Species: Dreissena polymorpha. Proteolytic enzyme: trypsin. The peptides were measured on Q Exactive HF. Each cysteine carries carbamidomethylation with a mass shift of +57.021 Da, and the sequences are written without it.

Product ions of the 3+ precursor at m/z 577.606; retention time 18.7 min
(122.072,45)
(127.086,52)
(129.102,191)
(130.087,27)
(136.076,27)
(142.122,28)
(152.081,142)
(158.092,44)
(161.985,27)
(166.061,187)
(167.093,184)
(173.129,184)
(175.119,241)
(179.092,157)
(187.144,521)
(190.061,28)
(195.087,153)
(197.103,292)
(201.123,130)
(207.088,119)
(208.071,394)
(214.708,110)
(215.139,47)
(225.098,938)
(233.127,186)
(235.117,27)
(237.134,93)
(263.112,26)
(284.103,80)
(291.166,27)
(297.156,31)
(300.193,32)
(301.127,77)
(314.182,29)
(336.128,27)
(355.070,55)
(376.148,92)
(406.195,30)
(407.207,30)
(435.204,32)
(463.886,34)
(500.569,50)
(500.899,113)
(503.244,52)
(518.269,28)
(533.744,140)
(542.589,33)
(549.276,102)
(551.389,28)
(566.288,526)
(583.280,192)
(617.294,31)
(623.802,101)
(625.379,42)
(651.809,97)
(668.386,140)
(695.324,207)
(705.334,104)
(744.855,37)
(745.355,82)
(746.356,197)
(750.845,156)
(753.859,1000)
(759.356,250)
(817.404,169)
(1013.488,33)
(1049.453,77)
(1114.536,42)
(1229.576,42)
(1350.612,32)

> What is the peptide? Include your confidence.
SHPYDTGRAPMQQSR (high, 99%)

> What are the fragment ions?
175.119 (y1 +R) | 518.269 (y4 +QQS) | 746.356 (y6 +PM) | 817.404 (y7 +A) | 566.288 (y10^2 +TGR) | 623.802 (y11^2 +D) | 705.334 (y12^2 +Y) | 753.859 (y13^2 +P) | 225.098 (b2 +SH) | 158.092 (y1-NH3) | 1013.488 (y9-NH3) | 1114.536 (y10-NH3) | 1229.576 (y11-NH3) | 744.855 (y13-H2O^2) | 207.088 (b2-H2O) | 197.103 (a2) | 235.117 (int(HP)) | 376.148 (int(PYD)) | 136.076 (imm Y)
Likely co-fragmented peptide: SIVVHNPDGSK (2+, m/z 576.80): 201.123 (b2) | 291.166 (y3) | 300.193 (b3) | 406.195 (y4) | 503.244 (y5) | 617.294 (y6)